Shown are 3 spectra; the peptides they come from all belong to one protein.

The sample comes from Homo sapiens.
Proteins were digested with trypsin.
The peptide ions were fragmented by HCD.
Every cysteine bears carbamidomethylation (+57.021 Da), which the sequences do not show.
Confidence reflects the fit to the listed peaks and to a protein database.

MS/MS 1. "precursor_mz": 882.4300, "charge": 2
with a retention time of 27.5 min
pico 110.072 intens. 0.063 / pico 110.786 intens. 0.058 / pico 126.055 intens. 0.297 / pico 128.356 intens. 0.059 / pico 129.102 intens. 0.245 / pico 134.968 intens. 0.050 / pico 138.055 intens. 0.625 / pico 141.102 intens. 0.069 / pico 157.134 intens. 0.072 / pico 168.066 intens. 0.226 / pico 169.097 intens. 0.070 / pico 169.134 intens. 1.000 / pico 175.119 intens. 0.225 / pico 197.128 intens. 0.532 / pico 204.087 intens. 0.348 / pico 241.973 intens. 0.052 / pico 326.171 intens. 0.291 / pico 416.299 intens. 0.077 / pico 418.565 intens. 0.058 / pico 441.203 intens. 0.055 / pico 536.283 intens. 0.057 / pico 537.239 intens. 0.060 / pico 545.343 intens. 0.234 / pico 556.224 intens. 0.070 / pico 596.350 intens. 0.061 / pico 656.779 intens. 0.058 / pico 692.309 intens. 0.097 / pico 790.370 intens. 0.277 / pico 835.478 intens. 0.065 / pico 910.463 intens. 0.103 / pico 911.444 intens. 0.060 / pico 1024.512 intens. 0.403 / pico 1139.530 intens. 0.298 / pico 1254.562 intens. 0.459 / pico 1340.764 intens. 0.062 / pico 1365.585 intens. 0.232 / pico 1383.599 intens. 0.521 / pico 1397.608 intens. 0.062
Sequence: IAPVEN(deam)DNSYDELKR
Certainty: high, 99%
Runners-up: nothing close
Ions assigned:
* 157.134 = a2
* 175.119 = y1
* 326.171 = PVE internal
* 416.299 = y3
* 545.343 = y4
* 556.224 = PVEN(deam)D internal
* 692.309 = y11²⁺
* 790.370 = y13²⁺
* 910.463 = y7
* 1024.512 = y8
* 1139.530 = y9
* 1254.562 = y10
* 1365.585 = y11-H2O
* 1383.599 = y11

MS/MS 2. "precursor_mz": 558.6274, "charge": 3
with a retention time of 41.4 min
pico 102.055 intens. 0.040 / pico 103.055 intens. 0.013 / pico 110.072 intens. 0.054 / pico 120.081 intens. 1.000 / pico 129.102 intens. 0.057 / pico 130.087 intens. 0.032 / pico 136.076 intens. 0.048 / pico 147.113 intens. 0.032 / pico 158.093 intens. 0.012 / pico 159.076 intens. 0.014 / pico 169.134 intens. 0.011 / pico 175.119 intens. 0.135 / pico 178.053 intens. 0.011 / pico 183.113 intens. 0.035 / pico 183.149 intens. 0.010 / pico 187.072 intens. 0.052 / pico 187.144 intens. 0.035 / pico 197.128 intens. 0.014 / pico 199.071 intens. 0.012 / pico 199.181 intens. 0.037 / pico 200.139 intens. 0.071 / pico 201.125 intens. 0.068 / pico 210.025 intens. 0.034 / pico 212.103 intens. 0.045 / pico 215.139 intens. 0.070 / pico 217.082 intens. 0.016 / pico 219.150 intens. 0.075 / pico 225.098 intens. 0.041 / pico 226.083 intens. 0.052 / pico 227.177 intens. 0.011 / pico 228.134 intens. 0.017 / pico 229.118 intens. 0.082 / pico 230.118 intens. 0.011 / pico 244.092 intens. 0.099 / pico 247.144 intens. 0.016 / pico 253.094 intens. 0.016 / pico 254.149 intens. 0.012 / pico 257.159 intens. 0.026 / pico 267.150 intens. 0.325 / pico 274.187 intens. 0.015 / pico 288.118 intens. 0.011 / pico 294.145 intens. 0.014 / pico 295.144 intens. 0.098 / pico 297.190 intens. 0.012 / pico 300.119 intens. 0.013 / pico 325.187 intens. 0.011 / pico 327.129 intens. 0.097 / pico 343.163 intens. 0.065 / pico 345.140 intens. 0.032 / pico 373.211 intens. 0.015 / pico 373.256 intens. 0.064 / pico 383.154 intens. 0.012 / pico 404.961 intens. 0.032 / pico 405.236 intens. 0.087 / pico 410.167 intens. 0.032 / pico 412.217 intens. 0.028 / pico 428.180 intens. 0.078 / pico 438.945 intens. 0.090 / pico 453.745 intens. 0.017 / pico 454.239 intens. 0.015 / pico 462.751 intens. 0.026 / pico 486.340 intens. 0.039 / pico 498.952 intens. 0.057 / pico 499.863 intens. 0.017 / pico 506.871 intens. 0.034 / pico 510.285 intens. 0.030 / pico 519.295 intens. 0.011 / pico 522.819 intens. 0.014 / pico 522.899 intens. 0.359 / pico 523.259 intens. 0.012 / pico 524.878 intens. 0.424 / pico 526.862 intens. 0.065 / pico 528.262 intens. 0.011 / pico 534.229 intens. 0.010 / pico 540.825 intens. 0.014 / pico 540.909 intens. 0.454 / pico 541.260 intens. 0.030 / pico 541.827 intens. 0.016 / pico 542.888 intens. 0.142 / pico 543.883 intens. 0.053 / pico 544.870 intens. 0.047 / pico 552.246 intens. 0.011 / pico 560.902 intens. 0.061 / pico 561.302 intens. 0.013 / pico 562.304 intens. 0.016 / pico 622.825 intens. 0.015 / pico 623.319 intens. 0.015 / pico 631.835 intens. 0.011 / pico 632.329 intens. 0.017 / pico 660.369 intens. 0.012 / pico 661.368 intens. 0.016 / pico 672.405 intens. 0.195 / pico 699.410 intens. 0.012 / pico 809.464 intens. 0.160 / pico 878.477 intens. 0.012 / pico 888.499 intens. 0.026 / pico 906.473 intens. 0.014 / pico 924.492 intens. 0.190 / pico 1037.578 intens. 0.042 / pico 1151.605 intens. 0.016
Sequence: FFVENLN(deam)HDAIVVR
Certainty: high, 99%
Runners-up: nothing close
Ions assigned:
* 102.055 = immonium E
* 110.072 = immonium H
* 120.081 = immonium F
* 158.093 = y1-NH3
* 159.076 = DA-CO internal
* 175.119 = y1
* 187.072 = DA internal
* 200.139 = NL-CO internal
* 201.125 = VE-CO internal
* 219.150 = FV-CO internal
* 225.098 = N(deam)H-CO internal
* 226.083 = EN-H2O internal
* 228.134 = NL internal
* 229.118 = VE internal
* 244.092 = EN internal
* 247.144 = FV internal
* 253.094 = N(deam)H internal
* 257.159 = y2-NH3
* 267.150 = a2
* 274.187 = y2
* 295.144 = b2
* 343.163 = VEN internal
* 373.256 = y3
* 405.236 = y7²⁺
* 453.745 = y8-H2O²⁺
* 454.239 = y8-NH3²⁺
* 462.751 = y8²⁺
* 486.340 = y4
* 510.285 = y9-H2O²⁺
* 519.295 = y9²⁺
* 523.259 = b4
* 631.835 = y11-H2O²⁺
* 632.329 = y11-NH3²⁺
* 672.405 = y6
* 809.464 = y7
* 906.473 = y8-H2O
* 924.492 = y8
* 1037.578 = y9
* 1151.605 = y10

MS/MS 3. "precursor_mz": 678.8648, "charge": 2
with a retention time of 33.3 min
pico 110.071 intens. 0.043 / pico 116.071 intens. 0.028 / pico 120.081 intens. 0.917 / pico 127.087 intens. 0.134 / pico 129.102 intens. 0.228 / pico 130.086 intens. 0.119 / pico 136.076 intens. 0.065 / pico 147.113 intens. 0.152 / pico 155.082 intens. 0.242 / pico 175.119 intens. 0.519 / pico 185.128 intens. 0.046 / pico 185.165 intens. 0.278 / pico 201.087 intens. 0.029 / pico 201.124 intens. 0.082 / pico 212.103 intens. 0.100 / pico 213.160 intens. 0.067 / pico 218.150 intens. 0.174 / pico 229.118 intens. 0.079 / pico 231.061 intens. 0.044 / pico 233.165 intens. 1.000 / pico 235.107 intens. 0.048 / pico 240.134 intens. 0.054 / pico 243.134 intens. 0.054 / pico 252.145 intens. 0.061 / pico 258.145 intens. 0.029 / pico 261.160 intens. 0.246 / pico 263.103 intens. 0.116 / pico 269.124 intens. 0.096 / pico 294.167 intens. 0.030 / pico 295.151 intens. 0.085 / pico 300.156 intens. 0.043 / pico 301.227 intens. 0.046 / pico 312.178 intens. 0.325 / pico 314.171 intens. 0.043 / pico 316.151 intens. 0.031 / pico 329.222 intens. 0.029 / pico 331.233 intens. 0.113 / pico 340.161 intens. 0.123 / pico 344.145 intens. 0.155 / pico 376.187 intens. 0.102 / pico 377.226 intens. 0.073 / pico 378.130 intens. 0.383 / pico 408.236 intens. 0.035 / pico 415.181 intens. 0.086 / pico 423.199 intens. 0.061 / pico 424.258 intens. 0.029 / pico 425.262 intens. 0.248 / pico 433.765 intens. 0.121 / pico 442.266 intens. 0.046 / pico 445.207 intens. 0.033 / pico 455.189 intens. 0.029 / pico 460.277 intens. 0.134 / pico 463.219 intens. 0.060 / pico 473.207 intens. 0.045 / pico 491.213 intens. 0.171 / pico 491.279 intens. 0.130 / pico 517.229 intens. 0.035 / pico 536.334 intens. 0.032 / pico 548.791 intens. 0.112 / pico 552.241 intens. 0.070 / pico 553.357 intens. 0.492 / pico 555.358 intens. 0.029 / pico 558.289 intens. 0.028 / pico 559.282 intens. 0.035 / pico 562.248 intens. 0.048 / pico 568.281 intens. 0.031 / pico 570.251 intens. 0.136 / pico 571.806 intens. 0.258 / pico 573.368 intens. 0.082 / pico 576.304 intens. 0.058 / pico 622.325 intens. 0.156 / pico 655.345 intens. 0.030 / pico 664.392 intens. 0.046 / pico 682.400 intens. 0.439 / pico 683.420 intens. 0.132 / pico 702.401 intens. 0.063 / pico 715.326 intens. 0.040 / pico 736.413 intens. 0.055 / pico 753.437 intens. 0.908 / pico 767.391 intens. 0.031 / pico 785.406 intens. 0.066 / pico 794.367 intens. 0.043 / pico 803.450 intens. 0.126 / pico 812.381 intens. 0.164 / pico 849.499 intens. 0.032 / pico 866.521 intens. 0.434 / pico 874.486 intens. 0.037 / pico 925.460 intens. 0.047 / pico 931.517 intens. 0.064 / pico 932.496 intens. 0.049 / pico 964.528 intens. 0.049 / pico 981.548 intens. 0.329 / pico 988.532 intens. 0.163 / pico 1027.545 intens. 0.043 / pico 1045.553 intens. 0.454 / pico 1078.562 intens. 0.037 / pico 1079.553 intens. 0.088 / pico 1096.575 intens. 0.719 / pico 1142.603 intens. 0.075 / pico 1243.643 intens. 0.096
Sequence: LFDDLAEKIHR
Certainty: high, 99%
Runners-up: nothing close
Ions assigned:
* 110.071 = immonium H
* 120.081 = immonium F
* 175.119 = y1
* 185.128 = LA internal
* 201.087 = AE internal
* 201.124 = DL-CO internal
* 229.118 = DL internal
* 231.061 = DD internal
* 233.165 = a2
* 235.107 = FD-CO internal
* 240.134 = EK-H2O internal
* 258.145 = EK internal
* 261.160 = b2
* 263.103 = FD internal
* 294.167 = y2-H2O
* 295.151 = y2-NH3
* 300.156 = DLA internal
* 312.178 = y2
* 314.171 = LAE internal
* 344.145 = DDL internal
* 376.187 = b3
* 377.226 = y6²⁺
* 378.130 = FDD internal
* 408.236 = y3-NH3
* 415.181 = DDLA internal
* 425.262 = y3
* 433.765 = y7²⁺
* 442.266 = LAEK internal
* 463.219 = a4
* 473.207 = b4-H2O
* 491.213 = b4
* 491.279 = y8²⁺
* 536.334 = y4-NH3
* 548.791 = y9²⁺
* 553.357 = y4
* 622.325 = y10²⁺
* 664.392 = y5-H2O
* 682.400 = y5
* 736.413 = y6-NH3
* 753.437 = y6
* 849.499 = y7-NH3
* 866.521 = y7
* 964.528 = y8-NH3
* 981.548 = y8
* 1027.545 = b9-H2O
* 1045.553 = b9
* 1078.562 = y9-H2O
* 1079.553 = y9-NH3
* 1096.575 = y9
* 1243.643 = y10

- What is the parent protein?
  Proteasome activator complex subunit 4 (PSME4, Q14997).